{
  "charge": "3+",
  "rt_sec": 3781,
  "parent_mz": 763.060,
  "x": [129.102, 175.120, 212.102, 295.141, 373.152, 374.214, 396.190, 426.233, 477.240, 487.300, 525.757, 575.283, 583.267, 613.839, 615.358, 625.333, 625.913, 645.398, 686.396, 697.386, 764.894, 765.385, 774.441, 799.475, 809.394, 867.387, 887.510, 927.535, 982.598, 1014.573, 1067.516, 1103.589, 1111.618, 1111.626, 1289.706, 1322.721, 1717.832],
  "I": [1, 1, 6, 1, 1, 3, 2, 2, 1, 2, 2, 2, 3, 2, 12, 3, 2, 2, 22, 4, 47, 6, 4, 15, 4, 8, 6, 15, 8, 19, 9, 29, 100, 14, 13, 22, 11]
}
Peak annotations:
mz,ion
129.102,y1-18
583.267,b5
645.398,y5
774.441,y6
867.387,b9-18
887.510,y7
1067.516,b11-18
1103.589,y9
1289.706,y11
Putative peptide: [-17.0265]-QIDKDGSGTISVSELEQELKK - strong
PTMs: cyclisation to pyroglutamate on the N-terminus
Molecular formula: C97H163N25O38
Theoretical neutral mass: 2286.1591 Da
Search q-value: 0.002
Protein: Calcium-dependent protein kinase (CrCDPK1, A8IHF4)
Protein positions: 411-431
Measured neutral mass: 2286.158 Da
Stretches of unproven order: Q1-D5, G6-I10, S11-V12, S13-E14, Q17-K21

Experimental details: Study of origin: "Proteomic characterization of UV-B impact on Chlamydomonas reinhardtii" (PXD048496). Material from Chlamydomonas reinhardtii was analysed. Recorded for this sample: material: cells, membrane-enriched pellet; treatment: UV-B; time: 16 h; medium: High Salt Medium. Enzyme: trypsin. MS instrument: Q Exactive HF.